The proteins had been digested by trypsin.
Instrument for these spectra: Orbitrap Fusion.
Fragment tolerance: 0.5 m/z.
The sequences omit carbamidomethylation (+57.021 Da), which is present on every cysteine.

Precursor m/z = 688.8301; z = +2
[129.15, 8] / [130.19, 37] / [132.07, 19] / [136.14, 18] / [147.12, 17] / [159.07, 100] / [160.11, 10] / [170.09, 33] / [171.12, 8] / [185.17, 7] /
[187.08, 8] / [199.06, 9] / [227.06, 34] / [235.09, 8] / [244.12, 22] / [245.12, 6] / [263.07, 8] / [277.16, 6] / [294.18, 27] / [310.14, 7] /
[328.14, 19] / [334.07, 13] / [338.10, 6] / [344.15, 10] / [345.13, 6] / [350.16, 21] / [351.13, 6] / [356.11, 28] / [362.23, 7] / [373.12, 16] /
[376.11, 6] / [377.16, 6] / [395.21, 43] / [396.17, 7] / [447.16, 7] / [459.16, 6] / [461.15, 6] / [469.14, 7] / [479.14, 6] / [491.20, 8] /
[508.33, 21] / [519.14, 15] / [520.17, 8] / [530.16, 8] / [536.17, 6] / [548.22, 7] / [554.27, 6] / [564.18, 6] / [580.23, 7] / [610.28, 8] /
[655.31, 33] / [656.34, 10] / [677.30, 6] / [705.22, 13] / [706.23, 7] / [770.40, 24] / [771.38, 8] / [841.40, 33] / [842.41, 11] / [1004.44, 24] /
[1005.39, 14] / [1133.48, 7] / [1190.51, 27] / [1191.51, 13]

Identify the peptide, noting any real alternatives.
1. WGEYADFLTFK 0.99

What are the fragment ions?
129.15 = y1-H2O, 136.14 = Imm-Y, 147.12 = y1, 244.12 = b2, 277.16 = y2-NH3, 294.18 = y2, 328.14 = y5++, 356.11 = b3-NH3, 373.12 = b3, 395.21 = y3, 396.17 = y3 isotope, 491.20 = y4-NH3, 508.33 = y4, 519.14 = b4-NH3, 536.17 = b4, 655.31 = y5, 656.34 = y5 isotope, 770.40 = y6, 771.38 = y6 isotope, 841.40 = y7, 842.41 = y7 isotope, 1004.44 = y8, 1005.39 = y8 isotope, 1133.48 = y9, 1190.51 = y10, 1191.51 = y10 isotope

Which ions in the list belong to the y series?
y1, y2, y3, y4, y5, y6, y7, y8, y9 and y10.

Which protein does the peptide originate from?
Photosystem I P700 chlorophyll a apoprotein A1 (psaA, Q10VT7), residues 268 to 278.

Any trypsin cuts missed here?
No, none.